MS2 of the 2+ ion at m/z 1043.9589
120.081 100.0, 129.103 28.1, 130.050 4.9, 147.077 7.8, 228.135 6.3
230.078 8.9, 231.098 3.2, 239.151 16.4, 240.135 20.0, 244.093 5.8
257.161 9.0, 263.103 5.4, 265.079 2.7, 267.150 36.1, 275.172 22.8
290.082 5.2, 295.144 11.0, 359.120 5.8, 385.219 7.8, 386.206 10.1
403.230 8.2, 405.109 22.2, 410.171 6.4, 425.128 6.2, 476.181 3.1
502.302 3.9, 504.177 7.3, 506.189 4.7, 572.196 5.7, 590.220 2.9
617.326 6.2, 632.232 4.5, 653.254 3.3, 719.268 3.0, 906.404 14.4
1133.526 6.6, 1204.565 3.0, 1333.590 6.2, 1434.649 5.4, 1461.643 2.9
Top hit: FFDNETEANIC(cam)EDVQKQ
Match probability: 99%
Theoretical neutral mass: 2085.8949 Da
Mass error: +4.0 ppm
Explained intensity: 77%
Bonds covered: 11 of 16
Protein: ABC transporter domain-containing protein (HMPREF9195_02272, A0AA87NKU6)
Protein positions: 355-371
Precursor neutral mass: 2085.903 Da
Fragment matches:
120.081 100.0 (imm(F)), 129.103 28.1 (?), 130.050 4.9 (y(1)-NH3), 147.077 7.8 (y(1)), 228.135 6.3 (int. NI)
230.078 8.9 (int. DN), 231.098 3.2 (int. ET), 239.151 16.4 (?), 240.135 20.0 (?), 244.093 5.8 (int. NE)
257.161 9.0 (y(2)-H2O), 263.103 5.4 (int. FD), 265.079 2.7 (?), 267.150 36.1 (a(2)), 275.172 22.8 (y(2))
290.082 5.2 (int. C(cam)E), 295.144 11.0 (b(2)), 359.120 5.8 (int. DNE), 385.219 7.8 (y(3)-H2O), 386.206 10.1 (y(3)-NH3)
403.230 8.2 (y(3)), 405.109 22.2 (int. C(cam)ED), 410.171 6.4 (b(3)), 425.128 6.2 (?), 476.181 3.1 (?)
502.302 3.9 (y(4)), 504.177 7.3 (int. C(cam)EDV), 506.189 4.7 (int. FDNE), 572.196 5.7 (?), 590.220 2.9 (?)
617.326 6.2 (y(5)), 632.232 4.5 (?), 653.254 3.3 (b(5)), 719.268 3.0 (?), 906.404 14.4 (y(7))
1133.526 6.6 (y(9)), 1204.565 3.0 (y(10)), 1333.590 6.2 (?), 1434.649 5.4 (y(12)), 1461.643 2.9 (?)

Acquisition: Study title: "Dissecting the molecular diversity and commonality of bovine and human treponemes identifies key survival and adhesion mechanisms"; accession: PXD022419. Digestion of the proteins employed trypsin. The peptides were measured on Q Exactive.